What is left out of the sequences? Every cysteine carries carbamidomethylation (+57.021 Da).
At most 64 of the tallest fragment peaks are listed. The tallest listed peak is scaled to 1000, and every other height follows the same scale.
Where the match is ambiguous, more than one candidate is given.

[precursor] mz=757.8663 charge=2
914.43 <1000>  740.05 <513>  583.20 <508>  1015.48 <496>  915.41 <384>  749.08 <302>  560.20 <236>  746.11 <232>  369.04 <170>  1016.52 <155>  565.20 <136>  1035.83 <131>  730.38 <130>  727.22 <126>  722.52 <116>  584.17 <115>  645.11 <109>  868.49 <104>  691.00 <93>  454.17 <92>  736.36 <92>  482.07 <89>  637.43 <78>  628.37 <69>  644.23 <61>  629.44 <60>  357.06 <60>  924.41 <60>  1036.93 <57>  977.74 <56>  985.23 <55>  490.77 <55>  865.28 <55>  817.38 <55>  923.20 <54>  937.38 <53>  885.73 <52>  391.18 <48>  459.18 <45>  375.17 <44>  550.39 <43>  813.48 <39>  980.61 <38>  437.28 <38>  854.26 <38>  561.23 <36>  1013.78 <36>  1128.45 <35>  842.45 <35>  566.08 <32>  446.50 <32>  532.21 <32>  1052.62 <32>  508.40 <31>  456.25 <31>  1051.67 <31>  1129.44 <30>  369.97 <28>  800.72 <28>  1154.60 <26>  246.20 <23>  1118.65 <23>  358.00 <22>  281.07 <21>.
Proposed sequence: EPCITPSGITYDR[Label:13C(6)]
Confidence: secure, 99%
Other candidates: none found
Chemical formula: C58[13C]6H101N17O23S | Monoisotopic mass: 1513.7178 Da | Bond coverage: 9 of 12 | Source protein: E3 ubiquitin-protein ligase CHIP (STUB1, Q9UNE7) | Residues: 242-254 | Neutral mass: 1513.718 Da | Order taken from the database: E1-P2, Y11-R13
Annotation: 369.04: b3-H2O | 369.97: b3-H2O isotope | 459.18: y3 | 482.07: b4-H2O | 508.40: y9^2+ | 560.20: y4 | 561.23: y4 isotope | 565.20: y10^2+ | 583.20: b5-H2O | 584.17: b5-H2O isotope | 645.11: y11^2+ | 730.38: y6 | 749.08: precursor-H2O^2+ | 817.38: y7 | 842.45: b8 | 914.43: y8 | 915.41: y8 isotope | 937.38: b9-H2O | 1015.48: y9 | 1016.52: y9 isotope | 1128.45: y10 | 1129.44: y10 isotope

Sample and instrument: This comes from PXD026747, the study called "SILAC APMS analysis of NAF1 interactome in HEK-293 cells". This sample is of Homo sapiens origin. Sample details: strain: Flp-In T-REx 293; material: cells; time: 3 h induction. Proteins were subjected to digestion with trypsin. MS instrument: LTQ Orbitrap Elite. Fragment m/z values are accurate only to about 0.5.